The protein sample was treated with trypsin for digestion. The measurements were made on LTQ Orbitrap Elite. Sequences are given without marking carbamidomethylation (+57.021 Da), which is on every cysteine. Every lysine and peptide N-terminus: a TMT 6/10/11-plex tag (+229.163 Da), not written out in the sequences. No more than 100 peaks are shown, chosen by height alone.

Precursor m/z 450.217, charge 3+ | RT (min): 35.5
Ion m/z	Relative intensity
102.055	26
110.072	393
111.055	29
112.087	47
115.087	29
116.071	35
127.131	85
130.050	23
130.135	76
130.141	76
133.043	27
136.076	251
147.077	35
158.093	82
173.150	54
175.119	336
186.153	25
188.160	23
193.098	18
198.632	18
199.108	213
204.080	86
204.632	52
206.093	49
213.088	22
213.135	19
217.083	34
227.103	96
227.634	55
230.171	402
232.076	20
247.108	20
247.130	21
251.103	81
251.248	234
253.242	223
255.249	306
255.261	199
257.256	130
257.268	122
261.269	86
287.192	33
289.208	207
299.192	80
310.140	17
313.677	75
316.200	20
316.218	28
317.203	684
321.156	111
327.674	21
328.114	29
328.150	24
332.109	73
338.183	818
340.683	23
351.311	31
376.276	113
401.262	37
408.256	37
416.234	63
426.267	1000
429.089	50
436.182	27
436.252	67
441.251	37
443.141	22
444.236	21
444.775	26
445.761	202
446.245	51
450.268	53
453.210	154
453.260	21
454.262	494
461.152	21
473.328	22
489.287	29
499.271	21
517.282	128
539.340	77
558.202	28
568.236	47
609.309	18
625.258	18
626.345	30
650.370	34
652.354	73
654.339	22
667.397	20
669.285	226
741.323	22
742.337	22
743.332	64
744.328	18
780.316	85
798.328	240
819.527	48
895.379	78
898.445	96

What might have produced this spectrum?
SHPETDDYR
Match probability: 0.99

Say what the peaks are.
102.055 [imm. E]; 110.072 [imm. H]; 112.087 [imm. R-NH3]; 127.131 [tag reporter]; 130.135 [tag reporter]; 130.141 [tag reporter]; 136.076 [imm. Y]; 158.093 [y1-NH3]; 175.119 [y1]; 199.108 [internal PE-CO]; 217.083 [internal TD]; 227.103 [internal PE]; 227.634 [b2 2+]; 230.171 [cleaved tag]; 289.208 [a1]; 310.140 [internal PET-H2O]; 317.203 [b1]; 321.156 [y2-NH3]; 328.150 [internal PET]; 332.109 [internal TDD]; 338.183 [y2]; 340.683 [b4 2+]; 426.267 [a2]; 436.182 [y3-NH3]; 436.252 [b2-H2O]; 453.210 [y3]; 454.262 [b2]; 461.152 [internal ETDD]; 558.202 [internal PETDD]; 568.236 [y4]; 669.285 [y5]; 780.316 [y6-H2O]; 798.328 [y6]; 895.379 [y7]

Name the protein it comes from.
Sec1 family domain containing 1 (A0A3Q2DUM2), residues 510 to 518.

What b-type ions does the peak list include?
b1, b2 and b4.

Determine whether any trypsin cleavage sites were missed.
It has none.

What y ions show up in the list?
y1, y2, y3, y4, y5, y6 and y7.